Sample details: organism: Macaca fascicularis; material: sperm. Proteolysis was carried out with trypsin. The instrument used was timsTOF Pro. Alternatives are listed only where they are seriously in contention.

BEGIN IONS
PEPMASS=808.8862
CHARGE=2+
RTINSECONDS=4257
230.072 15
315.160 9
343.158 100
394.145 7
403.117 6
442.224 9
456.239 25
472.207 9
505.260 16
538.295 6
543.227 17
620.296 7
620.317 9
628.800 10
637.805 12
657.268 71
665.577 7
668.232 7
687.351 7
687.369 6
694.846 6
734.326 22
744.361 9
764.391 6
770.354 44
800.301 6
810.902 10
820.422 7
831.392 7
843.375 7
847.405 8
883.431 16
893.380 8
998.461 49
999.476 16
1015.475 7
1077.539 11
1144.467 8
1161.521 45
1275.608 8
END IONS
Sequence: NDLLYDILNC(cam)QVH 0.99
Formula: C70H109N19O23S
Calculated mass: 1615.7664 Da
Error: -5.3 ppm
Share of listed intensity explained: 72%
Order not shown by the fragments: N1-D2, C10-H13
Peak labels: [(230.072, "b2+"), (315.160, "a3+"), (343.158, "b3+"), (442.224, "y7++"), (456.239, "b4+"), (505.260, "DLLY internal"), (543.227, "y4+"), (628.800, "y10-H2O++"), (637.805, "y10++"), (657.268, "y5+"), (734.326, "b6+"), (770.354, "y6+"), (847.405, "b7+"), (883.431, "y7+"), (998.461, "y8+"), (1161.521, "y9+")]